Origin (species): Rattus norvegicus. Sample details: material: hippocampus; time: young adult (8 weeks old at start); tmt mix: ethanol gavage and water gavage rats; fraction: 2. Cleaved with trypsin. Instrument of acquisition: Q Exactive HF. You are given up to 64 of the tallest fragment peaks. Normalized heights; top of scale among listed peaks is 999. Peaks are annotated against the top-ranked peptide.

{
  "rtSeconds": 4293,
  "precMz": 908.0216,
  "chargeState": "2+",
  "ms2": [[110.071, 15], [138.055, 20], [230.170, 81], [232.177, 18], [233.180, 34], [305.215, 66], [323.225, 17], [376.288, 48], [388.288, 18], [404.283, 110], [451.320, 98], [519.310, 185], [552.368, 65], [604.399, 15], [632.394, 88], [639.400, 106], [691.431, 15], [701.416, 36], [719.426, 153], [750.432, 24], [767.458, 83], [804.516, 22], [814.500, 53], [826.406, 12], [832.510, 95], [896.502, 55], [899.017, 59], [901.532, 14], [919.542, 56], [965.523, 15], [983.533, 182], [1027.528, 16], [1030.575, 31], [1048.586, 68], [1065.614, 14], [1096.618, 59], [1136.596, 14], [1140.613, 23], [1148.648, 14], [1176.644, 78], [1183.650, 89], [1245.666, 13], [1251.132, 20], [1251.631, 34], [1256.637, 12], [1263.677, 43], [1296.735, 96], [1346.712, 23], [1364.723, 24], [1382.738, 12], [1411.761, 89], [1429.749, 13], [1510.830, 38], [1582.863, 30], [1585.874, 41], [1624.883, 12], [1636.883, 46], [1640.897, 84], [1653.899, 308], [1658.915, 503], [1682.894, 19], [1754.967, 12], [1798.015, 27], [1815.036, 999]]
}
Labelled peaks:
451.320 y_1+
552.368 y_2+
639.400 y_3+
767.458 y_4+
896.502 y_5+
983.533 y_6+
1096.618 y_7+
1183.650 y_8+
1296.735 y_9+
1411.761 y_10+
404.283 b_1+
519.310 b_2+
632.394 b_3+
719.426 b_4+
832.510 b_5+
919.542 b_6+
1048.586 b_7+
1176.644 b_8+
1263.677 b_9+
1364.723 b_10+
750.432 y_4-NH3+
965.523 y_6-H2O+
701.416 b_4-H2O+
814.500 b_5-H2O+
901.532 b_6-H2O+
1030.575 b_7-H2O+
1245.666 b_9-H2O+
1346.712 b_10-H2O+
376.288 a_1+
604.399 a_3+
691.431 a_4+
804.516 a_5+
1148.648 a_8+
899.017 prec-H2O++
1815.036 prec+
305.215 tag ion
Best hit: [TMTpro]-VDLSISEQSTK[TMTpro]
Assignment confidence: 0.99
Modified residues: a TMTpro tag on the N-terminus and a TMTpro tag on K11
Formula: C66[13C]14H137N15[15N]4O27
Monoisotopic mass: 1814.0282 Da
Precursor mass error: +0.2 ppm
Intensity explained: 69%
Backbone bonds with an ion: 10 of 10
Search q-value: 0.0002
From protein: Protein FAM81A (Fam81a, D4A7T8)
Protein positions: 186-196
Protein's organism: Rattus norvegicus
Precursor neutral mass: 1814.029 Da
Residues the ladder does not order: none